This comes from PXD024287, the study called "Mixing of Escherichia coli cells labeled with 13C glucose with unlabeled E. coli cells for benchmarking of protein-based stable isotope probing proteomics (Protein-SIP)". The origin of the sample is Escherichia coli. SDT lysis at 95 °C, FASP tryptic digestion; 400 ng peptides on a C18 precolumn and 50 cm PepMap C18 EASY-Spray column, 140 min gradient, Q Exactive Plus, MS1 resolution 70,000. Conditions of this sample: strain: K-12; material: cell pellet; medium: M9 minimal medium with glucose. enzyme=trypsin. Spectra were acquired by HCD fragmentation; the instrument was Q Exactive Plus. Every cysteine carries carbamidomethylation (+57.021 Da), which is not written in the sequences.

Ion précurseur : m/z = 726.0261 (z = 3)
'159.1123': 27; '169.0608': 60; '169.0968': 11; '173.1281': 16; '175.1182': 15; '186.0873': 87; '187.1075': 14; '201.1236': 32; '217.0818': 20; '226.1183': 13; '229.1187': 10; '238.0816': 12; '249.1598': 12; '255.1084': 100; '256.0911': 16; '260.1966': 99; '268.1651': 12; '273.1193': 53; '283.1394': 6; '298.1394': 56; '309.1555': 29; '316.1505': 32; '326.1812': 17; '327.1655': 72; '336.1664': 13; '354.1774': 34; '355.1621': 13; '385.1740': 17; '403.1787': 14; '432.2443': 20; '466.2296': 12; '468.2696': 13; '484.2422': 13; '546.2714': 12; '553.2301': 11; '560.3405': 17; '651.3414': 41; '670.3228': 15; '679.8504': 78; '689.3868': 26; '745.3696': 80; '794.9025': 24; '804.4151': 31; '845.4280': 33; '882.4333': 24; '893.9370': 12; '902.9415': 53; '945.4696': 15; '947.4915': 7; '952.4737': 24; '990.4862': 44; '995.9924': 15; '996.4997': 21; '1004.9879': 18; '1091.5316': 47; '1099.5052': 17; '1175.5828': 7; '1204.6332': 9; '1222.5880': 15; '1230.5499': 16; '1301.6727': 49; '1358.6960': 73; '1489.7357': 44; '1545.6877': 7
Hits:
  ANSVDTVMGPLTWDEKGDLK (0.99)
PTMs: none
Elemental formula: C94H150N24O33S
Precursor mass error: +2.2 ppm
Intensity explained: 78%
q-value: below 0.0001
Neutral mass: 2175.056 Da
Order not fixed by the main ion series: A1-N2, P10-L11, G17-D18, L19-K20
Peak identities:
- 159.1123: int(SV-CO)
- 169.0608: b2-NH3
- 169.0968: int(SV-H2O)
- 173.1281: int(TV-CO)
- 186.0873: b2
- 187.1075: int(SV)
- 201.1236: int(TV)
- 217.0818: int(DT)
- 229.1187: int(DL)
- 255.1084: b3-H2O
- 256.0911: b3-NH3
- 260.1966: y2
- 268.1651: int(GPL)
- 273.1193: b3
- 298.1394: int(VDT-H2O)
- 316.1505: int(VDT)
- 354.1774: b4-H2O
- 355.1621: b4-NH3
- 403.1787: int(SVDT)
- 432.2443: y4
- 546.2714: y9(2+)
- 560.3405: y5
- 651.3414: y11(2+)
- 679.8504: y12(2+)
- 689.3868: y6
- 745.3696: y13(2+)
- 794.9025: y14(2+)
- 804.4151: y7
- 845.4280: y15(2+)
- 893.9370: y16-H2O(2+)
- 902.9415: y16(2+)
- 952.4737: y17(2+)
- 990.4862: y8
- 995.9924: y18(2+)
- 996.4997: y18(2+)+i
- 1091.5316: y9
- 1301.6727: y11
- 1358.6960: y12
- 1489.7357: y13